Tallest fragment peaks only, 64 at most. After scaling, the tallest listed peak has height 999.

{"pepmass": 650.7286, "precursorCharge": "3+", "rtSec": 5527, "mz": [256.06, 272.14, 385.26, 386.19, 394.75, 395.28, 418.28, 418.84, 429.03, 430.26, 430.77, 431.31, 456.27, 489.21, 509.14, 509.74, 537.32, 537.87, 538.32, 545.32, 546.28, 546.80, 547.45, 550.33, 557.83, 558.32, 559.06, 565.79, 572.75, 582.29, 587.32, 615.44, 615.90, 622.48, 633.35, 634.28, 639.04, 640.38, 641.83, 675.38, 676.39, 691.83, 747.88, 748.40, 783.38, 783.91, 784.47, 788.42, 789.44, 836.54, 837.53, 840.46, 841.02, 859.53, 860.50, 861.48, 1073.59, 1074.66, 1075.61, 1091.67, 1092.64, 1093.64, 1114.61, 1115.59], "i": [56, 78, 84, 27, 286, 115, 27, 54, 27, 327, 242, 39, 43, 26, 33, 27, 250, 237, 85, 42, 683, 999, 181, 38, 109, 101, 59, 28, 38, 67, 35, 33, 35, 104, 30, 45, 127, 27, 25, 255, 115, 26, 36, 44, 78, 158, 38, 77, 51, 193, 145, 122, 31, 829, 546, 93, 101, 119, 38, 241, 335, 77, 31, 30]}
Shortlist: {"(tmtpro)-LAADLAPGTPVALALPR": "99%"}
Theoretical neutral mass: 1949.1634 Da | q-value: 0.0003 | Source protein: Siderophore biosynthesis non-ribosomal peptide synthetase modules (KY5_3423, A0A291Q9R1) | Protein's organism: Streptomyces formicae | Observed mass: 1949.164 Da | Residues whose order the peaks leave open: A2-D4, P7-T9, P10-V11, A12-L13, P16-R17
Labelled peaks: 272.14 -> y2; 385.26 -> y3; 386.19 -> y3 13C; 394.75 -> b5^2+; 418.28 -> b1; 418.84 -> y8^2+; 430.26 -> b6^2+; 456.27 -> y4; 537.32 -> y11-18^2+; 546.80 -> y11^2+; 557.83 -> b9^2+; 622.48 -> y6-18; 640.38 -> y6; 675.38 -> b4; 676.39 -> b4 13C; 783.91 -> b14^2+; 788.42 -> b5; 789.44 -> b5 13C; 836.54 -> y8; 840.46 -> b15^2+; 859.53 -> b6; 860.50 -> b6 13C; 1074.66 -> y11-17; 1075.61 -> y11-17 13C; 1091.67 -> y11; 1114.61 -> b9

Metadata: The sample was sourced from Streptomyces formicae. The sample: material: whole-cell biomass; medium: SFM agar; time: 5 days growth. Protease: trypsin. The mass spectrometer used was Orbitrap Eclipse, with CID as the fragmentation method. Expect fragment mass errors of up to 0.5 m/z.